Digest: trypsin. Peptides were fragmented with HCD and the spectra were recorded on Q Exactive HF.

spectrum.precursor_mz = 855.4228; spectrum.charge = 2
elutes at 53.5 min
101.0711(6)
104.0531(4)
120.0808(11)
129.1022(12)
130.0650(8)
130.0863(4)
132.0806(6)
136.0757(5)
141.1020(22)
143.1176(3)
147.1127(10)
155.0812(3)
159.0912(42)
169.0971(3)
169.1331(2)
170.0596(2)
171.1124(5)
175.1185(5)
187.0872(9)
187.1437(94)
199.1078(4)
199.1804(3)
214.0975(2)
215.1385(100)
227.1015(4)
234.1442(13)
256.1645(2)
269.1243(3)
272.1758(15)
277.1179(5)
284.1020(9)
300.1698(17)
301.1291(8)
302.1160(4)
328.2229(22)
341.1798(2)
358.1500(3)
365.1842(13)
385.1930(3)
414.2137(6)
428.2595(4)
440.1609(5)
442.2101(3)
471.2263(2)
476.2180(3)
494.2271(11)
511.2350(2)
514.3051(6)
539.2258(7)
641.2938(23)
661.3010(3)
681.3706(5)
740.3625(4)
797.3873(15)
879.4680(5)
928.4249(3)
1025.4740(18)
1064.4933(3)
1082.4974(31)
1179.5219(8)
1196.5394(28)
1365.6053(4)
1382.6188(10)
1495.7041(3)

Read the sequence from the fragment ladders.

The precursor, m/z 855.4228 with charge state 2+, has neutral mass 1708.831 Da.

The y series goes from the C-terminus, and its starting value is water plus a proton (19.018):
y1 147.1127: +128.0949 = K
y2 234.1442: +87.0315 = S
y3 365.1842: +131.0400 = M
y4 494.2271: +129.0429 = E
y5 641.2938: +147.0667 = F
y6 740.3625: +99.0687 = V
y7 797.3873: +57.0248 = G
y8 928.4249: +131.0376 = M
y9 1025.4740: +97.0491 = P
y10 1082.4974: +57.0234 = G
y11 1196.5394: +114.0420 = N
y12 1382.6188: +186.0794 = W
y13 1495.7041: +113.0853 = L/I
The last y ion falls 214.13 short of MH+, which corresponds to possibly L/I + T

The b-ion series, read from the N-terminus, with a start of 1.007 (one proton):
b2 215.1385: +214.1312 = possibly L/I + T
b3 328.2229: +113.0844 = L/I
b4 514.3051: +186.0822 = W

Result: <gap 214.1312>LWNGPMGVFEMSK, incomplete where a mass is shown. L stands for leucine or isoleucine, which have the same mass.

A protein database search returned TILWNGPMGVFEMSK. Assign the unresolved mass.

214.1312 Da is TI, whose residues add up to 214.132.
The whole peptide comes to 1708.832 Da, against 1708.831 measured.

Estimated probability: 99%
Fragment ions: imm. M = 104.0531, imm. F = 120.0808, y1-H2O+ = 129.1022, y1-NH3+ = 130.0863, y1+ = 147.1127, internal GP = 155.0812, imm. W = 159.0912, a2+ = 187.1437, b2+ = 215.1385, y2+ = 234.1442, internal NGP = 269.1243, internal LW-CO = 272.1758, internal FE = 277.1179, internal LW = 300.1698, internal WN = 301.1291, b3+ = 328.2229, internal WNG = 358.1500, y3+ = 365.1842, internal LWN = 414.2137, y4-H2O+ = 476.2180, y4+ = 494.2271, b4+ = 514.3051, y5+ = 641.2938, internal PMGVFE = 661.3010, y6+ = 740.3625, y7+ = 797.3873, y8+ = 928.4249, y9+ = 1025.4740, y10-H2O+ = 1064.4933, y10+ = 1082.4974, y11-NH3+ = 1179.5219, y11+ = 1196.5394, y12-NH3+ = 1365.6053, y12+ = 1382.6188, y13+ = 1495.7041